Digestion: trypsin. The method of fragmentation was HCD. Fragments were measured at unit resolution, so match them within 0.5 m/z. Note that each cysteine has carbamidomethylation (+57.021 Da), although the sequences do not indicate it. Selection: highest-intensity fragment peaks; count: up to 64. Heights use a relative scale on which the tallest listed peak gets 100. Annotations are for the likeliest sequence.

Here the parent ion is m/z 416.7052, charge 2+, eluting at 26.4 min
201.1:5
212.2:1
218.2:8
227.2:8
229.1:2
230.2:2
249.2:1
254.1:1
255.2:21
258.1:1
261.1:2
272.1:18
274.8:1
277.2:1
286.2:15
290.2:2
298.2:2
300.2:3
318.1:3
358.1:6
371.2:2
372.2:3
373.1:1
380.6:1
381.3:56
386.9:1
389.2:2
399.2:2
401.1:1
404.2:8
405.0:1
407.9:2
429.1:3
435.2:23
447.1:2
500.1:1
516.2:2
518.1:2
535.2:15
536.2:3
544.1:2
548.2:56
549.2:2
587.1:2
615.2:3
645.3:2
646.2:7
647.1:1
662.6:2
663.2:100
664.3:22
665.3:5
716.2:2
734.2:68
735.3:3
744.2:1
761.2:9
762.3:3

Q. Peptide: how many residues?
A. 7 residues.

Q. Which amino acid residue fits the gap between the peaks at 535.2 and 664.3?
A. The gap is 129.1, which matches glutamate (E), residue mass 129.0.

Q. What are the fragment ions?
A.
* 218.2 = y2 +AK
* 404.2 = y3 +W
* 535.2 = y4 +M
* 664.3 = y5 +E
* 761.2 = y6 +P
* 381.3 = y6^2+
* 429.1 = b4
* 615.2 = b5 +W
* 201.1 = y2-NH3
* 646.2 = y5-H2O
* 405.0 = y3 M+1
* 536.2 = y4 M+1
* 647.1 = y5-H2O M+1
* 665.3 = y5 M+1
* 762.3 = y6 M+1

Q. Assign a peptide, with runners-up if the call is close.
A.
- APEMWAK (98%)

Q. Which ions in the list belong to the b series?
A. b4 and b5.